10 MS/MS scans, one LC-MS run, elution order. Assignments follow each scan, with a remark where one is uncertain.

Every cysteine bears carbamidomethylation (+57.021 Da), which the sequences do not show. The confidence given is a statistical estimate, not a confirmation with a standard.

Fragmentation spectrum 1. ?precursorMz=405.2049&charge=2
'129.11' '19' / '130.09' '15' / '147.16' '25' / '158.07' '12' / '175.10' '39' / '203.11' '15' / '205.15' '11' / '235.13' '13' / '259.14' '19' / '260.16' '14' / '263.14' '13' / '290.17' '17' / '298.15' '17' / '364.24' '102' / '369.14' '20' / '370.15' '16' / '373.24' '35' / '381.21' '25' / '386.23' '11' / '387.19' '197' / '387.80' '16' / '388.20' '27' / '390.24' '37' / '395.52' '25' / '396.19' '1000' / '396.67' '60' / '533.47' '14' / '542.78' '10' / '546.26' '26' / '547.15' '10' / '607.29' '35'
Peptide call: unidentified

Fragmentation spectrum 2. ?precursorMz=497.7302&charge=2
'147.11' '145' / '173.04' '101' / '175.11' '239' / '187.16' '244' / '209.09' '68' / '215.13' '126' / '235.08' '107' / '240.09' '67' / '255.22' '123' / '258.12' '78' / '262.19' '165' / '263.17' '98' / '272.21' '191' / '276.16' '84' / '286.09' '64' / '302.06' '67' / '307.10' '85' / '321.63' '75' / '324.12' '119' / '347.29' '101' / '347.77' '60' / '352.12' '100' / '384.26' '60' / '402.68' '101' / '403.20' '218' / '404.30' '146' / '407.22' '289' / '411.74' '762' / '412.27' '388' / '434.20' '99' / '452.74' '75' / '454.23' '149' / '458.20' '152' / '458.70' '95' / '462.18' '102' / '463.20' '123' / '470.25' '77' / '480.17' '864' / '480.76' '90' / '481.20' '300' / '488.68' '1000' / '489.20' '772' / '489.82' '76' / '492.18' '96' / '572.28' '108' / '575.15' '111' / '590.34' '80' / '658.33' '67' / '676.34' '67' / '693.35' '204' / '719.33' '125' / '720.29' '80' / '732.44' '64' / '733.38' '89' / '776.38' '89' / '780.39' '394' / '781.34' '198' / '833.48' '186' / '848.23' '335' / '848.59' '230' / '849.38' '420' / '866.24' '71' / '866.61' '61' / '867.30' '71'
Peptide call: GDENRFEK 55%; or anything else 45%
Ion assignments: {"y1": 147.11, "b2": 173.04, "y2-H2O": 258.12, "y2": 276.16, "b3": 302.06, "y5++": 347.29, "y6++": 411.74, "p-H2O++": 488.68, "b5": 572.28, "y5-NH3": 676.34, "y5": 693.35, "b6": 719.33, "b7": 848.23}

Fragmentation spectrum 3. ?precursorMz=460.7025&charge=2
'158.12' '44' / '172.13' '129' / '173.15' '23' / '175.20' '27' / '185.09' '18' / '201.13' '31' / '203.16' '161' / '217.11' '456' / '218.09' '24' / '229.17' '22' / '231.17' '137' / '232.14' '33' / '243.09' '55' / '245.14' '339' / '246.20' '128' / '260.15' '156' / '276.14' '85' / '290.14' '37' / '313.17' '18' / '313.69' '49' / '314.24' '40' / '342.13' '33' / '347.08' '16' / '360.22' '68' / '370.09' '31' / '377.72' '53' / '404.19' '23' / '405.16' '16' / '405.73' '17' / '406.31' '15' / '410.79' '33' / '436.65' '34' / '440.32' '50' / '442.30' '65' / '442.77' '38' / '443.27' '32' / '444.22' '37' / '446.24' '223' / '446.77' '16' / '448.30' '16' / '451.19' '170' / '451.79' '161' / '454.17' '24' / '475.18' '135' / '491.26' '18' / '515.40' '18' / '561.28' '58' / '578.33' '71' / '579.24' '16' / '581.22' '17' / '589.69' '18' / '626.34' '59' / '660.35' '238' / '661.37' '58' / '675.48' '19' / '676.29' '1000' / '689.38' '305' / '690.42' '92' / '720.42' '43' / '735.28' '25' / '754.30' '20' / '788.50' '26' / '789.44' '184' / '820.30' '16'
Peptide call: MIDDPSDK 70%; or anything else 30%
Ion assignments: {"a2": 217.11, "b2": 245.14, "b3-H2O": 342.13, "b3": 360.22, "y4": 446.24, "p-H2O++": 451.79, "b4": 475.18, "y5": 561.28, "y6": 676.29, "y7": 789.44}

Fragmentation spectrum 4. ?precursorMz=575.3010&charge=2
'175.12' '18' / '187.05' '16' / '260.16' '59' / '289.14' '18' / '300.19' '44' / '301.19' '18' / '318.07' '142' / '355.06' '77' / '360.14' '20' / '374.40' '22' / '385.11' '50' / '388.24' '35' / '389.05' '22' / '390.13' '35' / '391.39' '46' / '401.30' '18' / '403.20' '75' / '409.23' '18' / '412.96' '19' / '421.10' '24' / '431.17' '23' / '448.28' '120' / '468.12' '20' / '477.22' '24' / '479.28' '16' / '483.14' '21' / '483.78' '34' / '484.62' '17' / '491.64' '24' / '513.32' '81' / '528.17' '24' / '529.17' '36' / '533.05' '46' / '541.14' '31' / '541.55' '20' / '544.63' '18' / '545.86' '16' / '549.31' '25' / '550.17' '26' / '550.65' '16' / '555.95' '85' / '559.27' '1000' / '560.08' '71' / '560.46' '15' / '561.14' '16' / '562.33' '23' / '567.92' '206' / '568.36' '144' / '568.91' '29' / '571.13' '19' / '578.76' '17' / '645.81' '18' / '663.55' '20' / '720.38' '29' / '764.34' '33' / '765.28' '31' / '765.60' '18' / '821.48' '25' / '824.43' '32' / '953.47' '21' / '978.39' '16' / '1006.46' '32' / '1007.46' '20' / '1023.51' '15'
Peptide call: unknown

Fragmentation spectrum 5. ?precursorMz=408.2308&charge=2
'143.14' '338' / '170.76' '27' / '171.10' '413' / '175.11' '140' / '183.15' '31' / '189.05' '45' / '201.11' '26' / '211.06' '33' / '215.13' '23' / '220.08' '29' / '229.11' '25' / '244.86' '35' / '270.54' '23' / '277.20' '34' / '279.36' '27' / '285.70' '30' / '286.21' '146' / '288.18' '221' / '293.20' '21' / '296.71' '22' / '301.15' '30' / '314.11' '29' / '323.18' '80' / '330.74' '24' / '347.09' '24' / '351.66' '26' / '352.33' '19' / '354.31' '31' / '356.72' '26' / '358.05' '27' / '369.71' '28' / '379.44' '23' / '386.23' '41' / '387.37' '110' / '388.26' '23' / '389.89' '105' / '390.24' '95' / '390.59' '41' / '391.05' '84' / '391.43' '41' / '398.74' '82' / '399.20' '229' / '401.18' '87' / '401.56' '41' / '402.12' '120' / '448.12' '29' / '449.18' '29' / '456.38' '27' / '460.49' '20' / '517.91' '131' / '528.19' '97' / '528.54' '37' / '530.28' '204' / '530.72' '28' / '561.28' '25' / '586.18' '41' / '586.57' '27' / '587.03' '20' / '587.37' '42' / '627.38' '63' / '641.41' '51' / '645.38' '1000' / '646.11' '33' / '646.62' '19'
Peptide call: unassigned

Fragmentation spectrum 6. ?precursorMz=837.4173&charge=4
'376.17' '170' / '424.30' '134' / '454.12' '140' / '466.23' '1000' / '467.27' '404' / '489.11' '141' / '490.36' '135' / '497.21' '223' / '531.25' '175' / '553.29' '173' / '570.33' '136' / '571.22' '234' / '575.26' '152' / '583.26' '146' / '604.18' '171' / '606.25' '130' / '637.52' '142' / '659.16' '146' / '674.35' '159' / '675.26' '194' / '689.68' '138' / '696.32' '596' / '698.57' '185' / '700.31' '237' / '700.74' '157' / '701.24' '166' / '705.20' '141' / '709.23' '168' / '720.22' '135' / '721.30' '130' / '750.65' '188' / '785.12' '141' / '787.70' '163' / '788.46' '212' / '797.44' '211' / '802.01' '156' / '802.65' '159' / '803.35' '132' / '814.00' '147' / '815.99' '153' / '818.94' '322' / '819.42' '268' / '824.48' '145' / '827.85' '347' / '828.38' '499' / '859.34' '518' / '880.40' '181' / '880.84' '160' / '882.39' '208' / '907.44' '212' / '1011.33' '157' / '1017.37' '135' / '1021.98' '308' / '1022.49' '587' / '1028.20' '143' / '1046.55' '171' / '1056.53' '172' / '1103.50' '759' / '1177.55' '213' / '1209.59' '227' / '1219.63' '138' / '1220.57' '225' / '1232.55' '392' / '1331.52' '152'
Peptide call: no reliable match

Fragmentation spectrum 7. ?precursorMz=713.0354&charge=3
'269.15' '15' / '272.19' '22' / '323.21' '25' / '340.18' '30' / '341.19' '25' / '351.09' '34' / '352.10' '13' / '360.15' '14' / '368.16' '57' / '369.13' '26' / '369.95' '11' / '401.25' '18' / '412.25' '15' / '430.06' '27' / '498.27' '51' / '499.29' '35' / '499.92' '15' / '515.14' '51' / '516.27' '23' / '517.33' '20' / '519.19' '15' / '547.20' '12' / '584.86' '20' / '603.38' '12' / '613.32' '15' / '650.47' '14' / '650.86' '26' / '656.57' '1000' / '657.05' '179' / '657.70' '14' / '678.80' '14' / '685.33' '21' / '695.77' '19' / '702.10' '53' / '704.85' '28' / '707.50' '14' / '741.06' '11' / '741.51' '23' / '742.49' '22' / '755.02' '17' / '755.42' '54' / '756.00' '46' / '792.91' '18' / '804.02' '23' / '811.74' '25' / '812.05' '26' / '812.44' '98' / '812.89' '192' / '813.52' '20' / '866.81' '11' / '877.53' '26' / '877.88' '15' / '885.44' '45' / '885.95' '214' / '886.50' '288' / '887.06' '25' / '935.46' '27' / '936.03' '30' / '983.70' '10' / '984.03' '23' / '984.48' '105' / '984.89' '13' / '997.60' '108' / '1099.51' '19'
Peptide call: not identified

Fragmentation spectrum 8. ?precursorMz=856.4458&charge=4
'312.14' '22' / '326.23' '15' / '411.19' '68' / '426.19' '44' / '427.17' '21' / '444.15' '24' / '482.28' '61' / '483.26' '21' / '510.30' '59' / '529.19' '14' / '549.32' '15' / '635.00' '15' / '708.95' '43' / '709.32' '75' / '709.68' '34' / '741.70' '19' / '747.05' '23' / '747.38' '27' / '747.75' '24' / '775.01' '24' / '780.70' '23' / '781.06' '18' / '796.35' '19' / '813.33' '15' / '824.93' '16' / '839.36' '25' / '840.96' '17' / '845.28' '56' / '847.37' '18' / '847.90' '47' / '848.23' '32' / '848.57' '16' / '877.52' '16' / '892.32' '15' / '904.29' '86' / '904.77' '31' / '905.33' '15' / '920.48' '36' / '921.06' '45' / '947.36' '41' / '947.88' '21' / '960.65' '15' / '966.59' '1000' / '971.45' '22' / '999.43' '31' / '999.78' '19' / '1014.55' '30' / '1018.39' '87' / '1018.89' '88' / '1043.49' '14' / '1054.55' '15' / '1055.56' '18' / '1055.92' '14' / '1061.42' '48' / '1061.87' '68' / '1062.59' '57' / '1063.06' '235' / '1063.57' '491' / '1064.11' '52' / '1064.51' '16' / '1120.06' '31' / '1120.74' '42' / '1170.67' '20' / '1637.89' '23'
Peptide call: unassigned

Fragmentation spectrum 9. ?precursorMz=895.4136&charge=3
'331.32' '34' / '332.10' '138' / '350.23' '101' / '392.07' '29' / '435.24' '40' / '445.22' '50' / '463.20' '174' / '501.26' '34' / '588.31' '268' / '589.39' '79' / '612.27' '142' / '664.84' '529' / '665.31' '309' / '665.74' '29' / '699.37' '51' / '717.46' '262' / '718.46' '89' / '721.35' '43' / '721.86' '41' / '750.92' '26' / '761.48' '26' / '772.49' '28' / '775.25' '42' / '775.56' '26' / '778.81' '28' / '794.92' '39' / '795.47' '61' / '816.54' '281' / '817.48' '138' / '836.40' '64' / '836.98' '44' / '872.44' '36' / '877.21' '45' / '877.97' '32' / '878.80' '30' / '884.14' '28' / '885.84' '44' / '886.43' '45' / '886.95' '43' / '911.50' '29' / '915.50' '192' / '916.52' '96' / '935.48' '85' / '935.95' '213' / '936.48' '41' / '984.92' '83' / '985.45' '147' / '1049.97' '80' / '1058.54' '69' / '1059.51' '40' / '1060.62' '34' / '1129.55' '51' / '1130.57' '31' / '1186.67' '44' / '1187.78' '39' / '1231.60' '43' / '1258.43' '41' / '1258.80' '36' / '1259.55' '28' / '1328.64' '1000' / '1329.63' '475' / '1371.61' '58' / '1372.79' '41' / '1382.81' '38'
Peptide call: unassigned

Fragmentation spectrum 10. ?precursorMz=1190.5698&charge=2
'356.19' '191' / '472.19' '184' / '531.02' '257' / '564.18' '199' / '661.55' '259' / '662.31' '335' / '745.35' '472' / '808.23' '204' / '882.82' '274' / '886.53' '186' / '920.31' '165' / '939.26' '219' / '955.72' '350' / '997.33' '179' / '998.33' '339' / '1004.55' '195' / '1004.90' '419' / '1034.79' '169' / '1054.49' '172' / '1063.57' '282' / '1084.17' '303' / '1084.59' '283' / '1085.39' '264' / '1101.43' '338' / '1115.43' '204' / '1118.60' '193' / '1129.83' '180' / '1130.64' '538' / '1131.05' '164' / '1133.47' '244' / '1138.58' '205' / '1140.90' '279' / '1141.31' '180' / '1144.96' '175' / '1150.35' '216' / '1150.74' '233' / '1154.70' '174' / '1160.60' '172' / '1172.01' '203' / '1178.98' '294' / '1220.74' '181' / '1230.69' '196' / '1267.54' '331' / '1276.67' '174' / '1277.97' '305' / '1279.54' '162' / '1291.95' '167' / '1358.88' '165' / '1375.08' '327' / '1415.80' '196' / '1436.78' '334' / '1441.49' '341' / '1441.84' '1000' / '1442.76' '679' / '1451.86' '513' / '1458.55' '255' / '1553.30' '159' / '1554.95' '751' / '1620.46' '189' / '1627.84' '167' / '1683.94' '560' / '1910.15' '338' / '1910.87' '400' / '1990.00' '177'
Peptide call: EPEDPEELPDVSLANENELLK 85%; or anything else 15%
Mods: none
Theoretical neutral mass: 2379.1329 Da
Bond coverage: 7 of 20
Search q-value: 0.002
Order taken from the database: E1-E3, P5-E6, P9-V11, S12-N15, E16-K21
Ion assignments: {"b3": 356.19, "y6": 745.35, "b7-H2O": 808.23, "b8": 939.26, "y17++": 955.72, "y10": 1130.64, "b10-H2O": 1133.47, "y13": 1441.84, "y13 M+1": 1442.76, "y14": 1554.95, "y15": 1683.94, "y17": 1910.15, "b18-H2O": 1990.00}

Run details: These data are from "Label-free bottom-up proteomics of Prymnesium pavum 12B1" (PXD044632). Material from Prymnesium parvum was analysed. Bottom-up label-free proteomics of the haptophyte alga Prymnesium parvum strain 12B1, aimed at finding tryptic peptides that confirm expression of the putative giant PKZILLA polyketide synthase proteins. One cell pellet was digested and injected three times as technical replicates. Recorded for this sample: strain: 12B1; material: lyophilized cell pellet; extract: tryptic peptides (urea/SDS lysate). Digested with trypsin. Fragmentation was carried out by CID, with Orbitrap Fusion as the instrument. Expect fragment mass errors of up to 0.5 m/z.